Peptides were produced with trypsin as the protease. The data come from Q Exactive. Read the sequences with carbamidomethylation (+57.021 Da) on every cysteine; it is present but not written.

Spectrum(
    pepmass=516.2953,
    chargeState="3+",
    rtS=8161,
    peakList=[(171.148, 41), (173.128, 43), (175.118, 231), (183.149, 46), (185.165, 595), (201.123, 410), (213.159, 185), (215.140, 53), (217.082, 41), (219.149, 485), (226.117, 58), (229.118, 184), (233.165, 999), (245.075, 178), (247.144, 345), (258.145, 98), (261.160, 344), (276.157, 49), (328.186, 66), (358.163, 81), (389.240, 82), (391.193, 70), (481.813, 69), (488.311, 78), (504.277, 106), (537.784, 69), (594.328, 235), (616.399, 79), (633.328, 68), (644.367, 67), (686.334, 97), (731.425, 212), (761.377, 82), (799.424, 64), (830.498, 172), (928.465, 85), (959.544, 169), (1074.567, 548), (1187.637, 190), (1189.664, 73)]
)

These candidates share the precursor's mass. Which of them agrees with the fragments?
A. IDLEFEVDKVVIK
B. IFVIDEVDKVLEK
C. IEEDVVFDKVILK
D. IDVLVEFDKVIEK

IFVIDEVDKVLEK, listed as B.

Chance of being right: 99%
Fragment annotation: internal VI-CO = 185.165, internal ID-CO = 201.123, internal VI = 213.159, internal DE-CO = 217.082, internal FV-CO = 219.149, internal ID = 229.118, a2 = 233.165, internal DE = 245.075, internal FV = 247.144, y2-H2O = 258.145, b2 = 261.160, y2 = 276.157, internal VID = 328.186, internal IDE = 358.163, y3 = 389.240, y4 = 488.311, y9++ = 537.784, y10++ = 594.328, y5 = 616.399, y6 = 731.425, y7 = 830.498, y8 = 959.544, y9 = 1074.567, y10 = 1187.637